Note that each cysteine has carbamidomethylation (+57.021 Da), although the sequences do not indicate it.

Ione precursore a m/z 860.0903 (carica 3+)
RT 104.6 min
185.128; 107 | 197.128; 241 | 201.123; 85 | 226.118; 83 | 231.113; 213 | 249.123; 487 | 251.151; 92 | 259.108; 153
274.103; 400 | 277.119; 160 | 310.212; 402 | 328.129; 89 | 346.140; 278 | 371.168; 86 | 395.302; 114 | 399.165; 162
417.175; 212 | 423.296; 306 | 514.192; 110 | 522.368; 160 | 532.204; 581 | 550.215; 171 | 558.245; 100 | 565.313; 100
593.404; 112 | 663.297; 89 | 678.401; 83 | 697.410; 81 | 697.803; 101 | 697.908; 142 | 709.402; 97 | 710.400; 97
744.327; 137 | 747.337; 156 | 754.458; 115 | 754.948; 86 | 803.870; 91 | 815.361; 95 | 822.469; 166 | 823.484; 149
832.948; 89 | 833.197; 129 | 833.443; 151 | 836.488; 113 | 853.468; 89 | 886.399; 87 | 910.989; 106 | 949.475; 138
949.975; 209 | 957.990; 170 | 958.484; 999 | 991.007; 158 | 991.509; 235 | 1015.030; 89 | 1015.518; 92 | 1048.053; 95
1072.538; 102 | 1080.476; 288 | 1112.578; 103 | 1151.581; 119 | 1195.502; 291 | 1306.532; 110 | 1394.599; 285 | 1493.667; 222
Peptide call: EFSADIPVLIVAQN(deam)GHAAWCNHK (prob. 99%)
Elemental formula: C115H172N32O34S
Calculated mass: 2577.2434 Da
Mass error: +2.2 ppm
Share of listed intensity explained: 65%
Backbone bonds with an ion: 13 of 22
Measured neutral mass: 2577.249 Da
Stretches of unproven order: E1-F2, S3-A4, P7-L9, A12-Q13, G15-H16, C20-K23
Annotated peaks:
185.128; 107 = unknown | 197.128; 241 = internal PV | 201.123; 85 = unknown | 226.118; 83 = unknown | 231.113; 213 = unknown | 249.123; 487 = a(2) | 251.151; 92 = unknown | 259.108; 153 = b(2)-H2O
274.103; 400 = internal SAD | 277.119; 160 = b(2) | 310.212; 402 = internal IPV | 328.129; 89 = unknown | 346.140; 278 = b(3)-H2O | 371.168; 86 = unknown | 395.302; 114 = unknown | 399.165; 162 = unknown
417.175; 212 = b(4)-H2O | 423.296; 306 = internal IPVL | 514.192; 110 = unknown | 522.368; 160 = internal PVLIV | 532.204; 581 = b(5)-H2O | 550.215; 171 = b(5) | 558.245; 100 = y(4) | 565.313; 100 = unknown
593.404; 112 = internal PVLIVA | 663.297; 89 = b(6) | 678.401; 83 = unknown | 697.410; 81 = unknown | 697.803; 101 = y(12)(2+) | 697.908; 142 = unknown | 709.402; 97 = unknown | 710.400; 97 = unknown
744.327; 137 = y(5) | 747.337; 156 = y(13)(2+) | 754.458; 115 = unknown | 754.948; 86 = unknown | 803.870; 91 = y(14)(2+) | 815.361; 95 = y(6) | 822.469; 166 = unknown | 823.484; 149 = unknown
832.948; 89 = unknown | 833.197; 129 = unknown | 833.443; 151 = unknown | 836.488; 113 = unknown | 853.468; 89 = unknown | 886.399; 87 = y(7) | 910.989; 106 = unknown | 949.475; 138 = unknown
949.975; 209 = y(17)-NH3(2+) | 957.990; 170 = unknown | 958.484; 999 = y(17)(2+) | 991.007; 158 = unknown | 991.509; 235 = unknown | 1015.030; 89 = y(18)(2+) | 1015.518; 92 = unknown | 1048.053; 95 = unknown
1072.538; 102 = y(19)(2+) | 1080.476; 288 = y(9) | 1112.578; 103 = unknown | 1151.581; 119 = y(21)(2+) | 1195.502; 291 = y(10) | 1306.532; 110 = y(11)-NH3 | 1394.599; 285 = y(12) | 1493.667; 222 = y(13)

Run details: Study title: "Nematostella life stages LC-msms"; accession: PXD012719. The biological source of the sample is Nematostella vectensis. Proteins were digested with trypsin. The spectra come from Q Exactive, and fragmentation was by HCD.